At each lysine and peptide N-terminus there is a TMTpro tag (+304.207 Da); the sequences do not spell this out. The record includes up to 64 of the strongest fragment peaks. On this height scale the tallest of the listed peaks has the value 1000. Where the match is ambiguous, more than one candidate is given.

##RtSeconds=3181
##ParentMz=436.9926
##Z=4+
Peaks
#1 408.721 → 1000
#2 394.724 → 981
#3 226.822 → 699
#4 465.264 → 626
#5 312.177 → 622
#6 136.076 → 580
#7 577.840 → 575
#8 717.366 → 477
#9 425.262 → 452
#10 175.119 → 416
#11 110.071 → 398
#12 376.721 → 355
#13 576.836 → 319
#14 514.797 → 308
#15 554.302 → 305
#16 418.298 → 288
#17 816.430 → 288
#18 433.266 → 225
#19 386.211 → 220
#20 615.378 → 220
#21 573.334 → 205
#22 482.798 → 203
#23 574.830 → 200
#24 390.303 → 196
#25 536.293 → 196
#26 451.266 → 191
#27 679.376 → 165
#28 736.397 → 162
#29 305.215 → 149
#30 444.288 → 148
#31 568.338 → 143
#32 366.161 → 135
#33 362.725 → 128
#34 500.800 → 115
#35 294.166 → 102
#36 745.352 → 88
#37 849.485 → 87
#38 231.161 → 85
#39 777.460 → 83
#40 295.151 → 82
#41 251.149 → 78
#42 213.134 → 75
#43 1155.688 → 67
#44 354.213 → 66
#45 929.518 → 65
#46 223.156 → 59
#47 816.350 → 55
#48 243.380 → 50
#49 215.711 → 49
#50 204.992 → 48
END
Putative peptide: IM(+15.99)NHLVYELHR
Estimated probability: 99%
Modified residues: oxidation on M2
Monoisotopic mass: 1743.9415 Da
Precursor error: -0.1 ppm
Share of listed intensity explained: 56%
Bonds covered: 9 of 10
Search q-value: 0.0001
Taxon: Bdellovibrio bacteriovorus
Residues the ladder does not order: M2-N3
Annotation: 408.721 [b4^2]; 465.264 [b5^2]; 312.177 [y2]; 136.076 [imm(Y)]; 717.366 [y5]; 425.262 [y3]; 175.119 [y1]; 110.071 [imm(H)]; 514.797 [b6^2]; 554.302 [y4]; 418.298 [b1]; 816.430 [b4]; 615.378 [b3-CH4SO]; 390.303 [a1]; 536.293 [y4-H2O]; 679.376 [b3]; 305.215 [tag ion]; 294.166 [y2-H2O]; 295.151 [y2-NH3]; 251.149 [HL internal]; 213.134 [y3^2]; 929.518 [b5]; 223.156 [HL-CO internal]

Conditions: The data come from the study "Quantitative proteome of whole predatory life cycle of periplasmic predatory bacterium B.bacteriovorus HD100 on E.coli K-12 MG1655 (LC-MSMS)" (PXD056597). In terms of species, the sample is from Bdellovibrio bacteriovorus HD100. Conditions of this sample: strain: HD100 and K-12 MG1655; material: cell pellet; genotype: wild type; medium: Ca/HEPES buffer. Protein digestion was performed with trypsin. Instrument = Orbitrap Fusion Lumos.